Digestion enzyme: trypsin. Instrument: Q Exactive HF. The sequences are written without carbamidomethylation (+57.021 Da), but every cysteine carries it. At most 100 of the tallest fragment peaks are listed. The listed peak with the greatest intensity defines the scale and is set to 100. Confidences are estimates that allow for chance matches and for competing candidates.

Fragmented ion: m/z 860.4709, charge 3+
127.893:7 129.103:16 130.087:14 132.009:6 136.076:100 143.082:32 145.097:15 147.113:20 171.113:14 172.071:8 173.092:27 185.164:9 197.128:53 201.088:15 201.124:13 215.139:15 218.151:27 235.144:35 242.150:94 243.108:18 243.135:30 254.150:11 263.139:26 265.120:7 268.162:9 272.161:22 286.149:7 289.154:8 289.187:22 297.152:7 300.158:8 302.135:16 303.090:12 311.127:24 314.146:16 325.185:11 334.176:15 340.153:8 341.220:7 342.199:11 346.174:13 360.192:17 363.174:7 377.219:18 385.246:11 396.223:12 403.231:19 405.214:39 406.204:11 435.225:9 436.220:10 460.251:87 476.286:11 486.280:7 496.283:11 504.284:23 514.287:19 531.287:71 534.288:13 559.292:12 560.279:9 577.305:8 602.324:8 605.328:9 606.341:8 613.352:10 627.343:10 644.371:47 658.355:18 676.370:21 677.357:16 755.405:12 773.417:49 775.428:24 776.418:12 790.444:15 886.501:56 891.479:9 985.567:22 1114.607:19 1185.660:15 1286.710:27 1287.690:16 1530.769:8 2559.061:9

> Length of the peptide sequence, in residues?
The peptide has 25 residues.

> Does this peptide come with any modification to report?
No, none to report.

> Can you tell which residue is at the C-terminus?
Lysine, i.e. K.

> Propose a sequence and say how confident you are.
{"AAVYVTAVLEYLTAEVLELAGNAAK": 0.99}

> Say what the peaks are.
147.113: y1 | 218.151: y2 | 289.187: y3 | 145.097: y3^2 | 403.231: y4 | 460.251: y5 | 531.287: y6 | 644.371: y7 | 773.417: y8 | 886.501: y9 | 985.567: y10 | 1114.607: y11 | 1185.660: y12 | 1286.710: y13 | 143.082: b2 | 242.150: b3 | 405.214: b4 | 504.284: b5 | 605.328: b6 | 676.370: b7 | 775.428: b8 | 129.103: y1-18 | 130.087: y1-17 | 201.124: y2-17 | 272.161: y3-17 | 627.343: y7-17 | 755.405: y8-18 | 486.280: b5-18 | 658.355: b7-18 | 377.219: a4 | 476.286: a5 | 171.113: int(AV) | 172.071: int(GN) | 173.092: int(TA) | 197.128: int(LT-18) | 201.088: int(AE) | 215.139: int(LT) | 235.144: int(VY-28) | 243.108: int(AGN) | 243.135: int(LE) | 263.139: int(VY) | 300.158: int(AEV) | 302.135: int(TAE) | 314.146: int(AGNA) | 334.176: int(AVY) | 385.246: int(TAVL) | 435.225: int(YVTA) | 136.076: immonium Y

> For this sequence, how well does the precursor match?
The m/z calculates to 860.4704, so the error is +0.6 ppm.

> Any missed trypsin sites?
None were missed.

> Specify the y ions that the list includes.
y1, y2, y3, y4, y5, y6, y7, y8, y9, y10, y11, y12 and y13.